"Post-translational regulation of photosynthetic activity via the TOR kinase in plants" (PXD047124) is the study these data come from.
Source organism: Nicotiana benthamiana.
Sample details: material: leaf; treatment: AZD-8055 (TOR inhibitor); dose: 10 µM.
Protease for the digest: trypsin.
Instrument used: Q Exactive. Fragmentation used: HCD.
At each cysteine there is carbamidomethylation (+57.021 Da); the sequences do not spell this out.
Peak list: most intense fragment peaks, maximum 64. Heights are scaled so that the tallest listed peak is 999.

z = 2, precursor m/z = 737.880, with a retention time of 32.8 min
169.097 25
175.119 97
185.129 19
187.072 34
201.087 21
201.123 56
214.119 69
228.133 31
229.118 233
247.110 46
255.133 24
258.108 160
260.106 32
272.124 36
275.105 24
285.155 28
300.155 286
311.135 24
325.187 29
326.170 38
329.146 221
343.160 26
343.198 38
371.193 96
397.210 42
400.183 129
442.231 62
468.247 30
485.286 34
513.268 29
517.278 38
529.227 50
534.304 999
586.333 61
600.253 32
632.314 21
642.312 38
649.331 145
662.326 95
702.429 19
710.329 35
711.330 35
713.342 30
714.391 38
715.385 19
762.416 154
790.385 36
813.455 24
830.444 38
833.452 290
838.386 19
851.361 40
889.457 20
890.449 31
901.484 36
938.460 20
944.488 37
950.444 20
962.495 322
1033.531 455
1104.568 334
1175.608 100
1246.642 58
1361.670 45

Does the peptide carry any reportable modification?
Modifications to report: none.

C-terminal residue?
Residue: arginine (R).

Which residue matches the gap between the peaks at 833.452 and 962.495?
Gap: 129.043 | Match: glutamate (E) | Residue mass: 129.043

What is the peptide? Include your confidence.
1. IDAAAAEALDPYVR (prob. 99%)

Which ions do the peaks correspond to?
{"y4": 534.30, "y9": 1033.53, "y10": 1104.57, "y8": 962.50, "y7": 833.45, "b3": 300.16, "b2": 229.12, "internal DAAA": 329.15, "internal DAA": 258.11, "y6": 762.42, "y5": 649.33, "y11": 1175.61, "y1": 175.12, "b4": 371.19, "internal AAA": 214.12, "b5": 442.23, "y12": 1246.64, "a2": 201.12, "y13": 1361.67, "internal ALDP": 397.21, "b7": 642.31, "internal LDP": 326.17, "a4": 343.20, "y8-H2O": 944.49, "internal AAE": 272.12, "internal DA": 187.07, "b8": 713.34, "b6": 513.27, "internal AAAA": 285.16, "internal AAAE": 343.16, "internal AE": 201.09, "internal AL": 185.13}

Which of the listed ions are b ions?
b2, b3, b4, b5, b6, b7 and b8.

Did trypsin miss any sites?
Zero missed sites.